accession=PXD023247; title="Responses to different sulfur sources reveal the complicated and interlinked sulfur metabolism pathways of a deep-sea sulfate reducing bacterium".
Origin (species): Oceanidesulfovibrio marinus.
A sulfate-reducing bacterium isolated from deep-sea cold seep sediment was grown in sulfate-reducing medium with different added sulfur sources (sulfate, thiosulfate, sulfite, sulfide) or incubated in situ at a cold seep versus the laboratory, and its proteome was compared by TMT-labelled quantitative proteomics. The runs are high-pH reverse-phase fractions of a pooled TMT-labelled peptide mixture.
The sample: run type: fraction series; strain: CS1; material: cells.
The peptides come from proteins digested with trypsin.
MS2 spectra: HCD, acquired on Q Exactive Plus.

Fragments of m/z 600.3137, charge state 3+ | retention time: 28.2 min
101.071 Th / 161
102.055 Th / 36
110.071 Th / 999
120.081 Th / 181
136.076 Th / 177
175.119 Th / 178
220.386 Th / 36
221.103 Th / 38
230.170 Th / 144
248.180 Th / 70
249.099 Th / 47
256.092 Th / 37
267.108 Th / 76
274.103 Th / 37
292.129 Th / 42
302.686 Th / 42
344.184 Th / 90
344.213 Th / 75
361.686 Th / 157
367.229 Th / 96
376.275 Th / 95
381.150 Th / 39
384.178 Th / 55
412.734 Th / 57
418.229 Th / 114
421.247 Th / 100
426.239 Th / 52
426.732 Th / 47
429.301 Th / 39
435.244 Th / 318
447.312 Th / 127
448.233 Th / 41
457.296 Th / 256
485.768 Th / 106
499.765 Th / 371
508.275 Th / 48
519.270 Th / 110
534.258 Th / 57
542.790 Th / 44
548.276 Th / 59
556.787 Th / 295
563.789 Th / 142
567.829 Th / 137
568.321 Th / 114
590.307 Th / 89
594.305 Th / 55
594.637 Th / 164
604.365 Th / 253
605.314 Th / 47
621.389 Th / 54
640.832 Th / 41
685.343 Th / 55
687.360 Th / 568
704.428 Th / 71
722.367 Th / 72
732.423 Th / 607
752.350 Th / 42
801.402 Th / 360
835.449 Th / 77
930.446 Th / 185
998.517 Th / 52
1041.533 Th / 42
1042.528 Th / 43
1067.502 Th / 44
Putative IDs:
* [+229.1629]-NIFQHENPAALC[+57.0215]R - firm, 99%
Calculated mass: 1797.9147 Da | Mass error: +2.5 ppm | Share of listed intensity explained: 73% | Bonds covered: 11 of 12 | Species: Oceanidesulfovibrio marinus | Observed mass: 1797.919 Da | Stretches of unproven order: L11-C12
Fragment ions: imm(Q) = 101.071; imm(E) = 102.055; imm(H) = 110.071; imm(F) = 120.081; y1 = 175.119; tag ion = 230.170; internal HE-H2O = 249.099; internal HE = 267.108; y6(2+) = 344.184; b1 = 344.213; internal HEN = 381.150; b5-H2O(2+) = 426.239; b5-NH3(2+) = 426.732; a2 = 429.301; b5(2+) = 435.244; y3 = 448.233; b2 = 457.296; b6(2+) = 499.765; y4 = 519.270; y9(2+) = 534.258; b7-NH3(2+) = 548.276; b7(2+) = 556.787; y5 = 590.307; precursor-H2O(3+) = 594.305; precursor-NH3(3+) = 594.637; b3 = 604.365; b8(2+) = 605.314; b9(2+) = 640.832; y6 = 687.360; a4 = 704.428; b4 = 732.423; y7 = 801.402; y8 = 930.446; b6 = 998.517; y9 = 1067.502